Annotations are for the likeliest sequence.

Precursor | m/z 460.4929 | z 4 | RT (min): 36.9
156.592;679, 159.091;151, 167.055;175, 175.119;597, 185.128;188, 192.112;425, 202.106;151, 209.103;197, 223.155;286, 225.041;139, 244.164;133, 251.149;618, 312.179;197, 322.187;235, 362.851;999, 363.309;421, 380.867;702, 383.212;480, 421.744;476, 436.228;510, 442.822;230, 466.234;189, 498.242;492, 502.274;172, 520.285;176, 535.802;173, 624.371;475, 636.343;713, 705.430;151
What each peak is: y2++ (156.592) | y1 (175.119) | y3++ (192.112) | internal AH (209.103) | a2 (223.155) | b2 (251.149) | y2 (312.179) | y3 (383.212) | b7++ (421.744) | y4 (498.242) | b9++ (535.802) | b6 (705.430)
Best match: HLLLLDHVEEAADAHR [99%]
Modified residues: none
Elemental formula: C80H127N25O25
Mass error: -0.5 ppm
Backbone bonds with an ion: 8 of 15
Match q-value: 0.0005
Precursor neutral mass: 1837.942 Da
Residues whose order the peaks leave open: H1-L2, L3-D6, V8-E9, E10-A12

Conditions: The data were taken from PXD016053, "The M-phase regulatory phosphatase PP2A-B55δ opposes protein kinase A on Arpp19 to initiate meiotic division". Sample source (organism): Xenopus laevis. The study asks which phosphatase dephosphorylates Arpp19 at serine 109 to release Xenopus oocytes from prophase arrest in response to progesterone, and identifies PP2A-B55δ. Proteomic analysis by LC-MS/MS was used in support of this work. Proteins trypsin-digested overnight, desalted on ZipTip C18; nanoLC (50 cm PepMap C18, 98 min gradient) on Q Exactive Plus, full scan 70,000 resolution, HCD Top20 data-dependent MS/MS. Proteins were digested with trypsin. Note that the instrument was Q Exactive Plus.